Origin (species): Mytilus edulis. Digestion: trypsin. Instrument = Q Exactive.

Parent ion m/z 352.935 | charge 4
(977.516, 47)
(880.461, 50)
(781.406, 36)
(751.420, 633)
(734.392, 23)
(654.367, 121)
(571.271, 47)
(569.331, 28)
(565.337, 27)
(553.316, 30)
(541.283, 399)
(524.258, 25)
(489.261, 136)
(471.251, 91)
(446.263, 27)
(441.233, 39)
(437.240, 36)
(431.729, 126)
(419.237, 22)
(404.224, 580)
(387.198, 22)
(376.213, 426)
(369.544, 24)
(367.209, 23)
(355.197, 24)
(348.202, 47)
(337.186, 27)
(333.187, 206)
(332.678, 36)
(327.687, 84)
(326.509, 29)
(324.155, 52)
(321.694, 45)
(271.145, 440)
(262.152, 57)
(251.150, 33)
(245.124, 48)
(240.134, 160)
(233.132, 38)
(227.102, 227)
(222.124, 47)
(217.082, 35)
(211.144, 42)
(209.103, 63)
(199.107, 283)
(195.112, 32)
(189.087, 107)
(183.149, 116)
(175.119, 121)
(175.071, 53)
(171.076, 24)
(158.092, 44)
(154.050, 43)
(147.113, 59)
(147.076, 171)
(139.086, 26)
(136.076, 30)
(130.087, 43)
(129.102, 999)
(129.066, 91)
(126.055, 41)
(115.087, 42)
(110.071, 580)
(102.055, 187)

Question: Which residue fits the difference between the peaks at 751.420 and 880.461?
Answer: That is a gap of 129.041, so it matches glutamate (E) (residue mass 129.043).

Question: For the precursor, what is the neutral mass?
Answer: 1407.711 Da, calculated as (m/z − 1.00728) × 4.

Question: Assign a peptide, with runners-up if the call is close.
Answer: {"SSEKPEPLHAASR": 0.99}

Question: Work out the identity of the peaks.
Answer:
751.420 y7
110.071 imm H
404.224 y4
271.145 y5²⁺
376.213 y7²⁺
541.283 y5
199.107 int(PE-CO)
227.102 int(PE)
333.187 y3
102.055 imm E
147.076 a2
489.261 y9²⁺
431.729 y8-H2O²⁺
654.367 y6
175.119 y1
183.149 int(PL-CO)
189.087 int(SE-CO)
327.687 y6²⁺
209.103 int(HA)
262.152 y2
175.071 b2
324.155 int(PEP)
880.461 y8
245.124 y2-NH3
348.202 int(PLH)
977.516 y9
158.092 y1-NH3
211.144 int(PL)
441.233 y12³⁺
437.240 int(PEPL)
217.082 int(SE)
251.150 int(LH)
326.509 y9³⁺
337.186 int(EKP-H2O)
524.258 y5-NH3
355.197 int(EKP)
734.392 y7-NH3
367.209 y7-H2O²⁺
387.198 y4-NH3
419.237 int(PLHA)

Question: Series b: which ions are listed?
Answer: b2.

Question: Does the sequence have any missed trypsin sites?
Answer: No missed sites.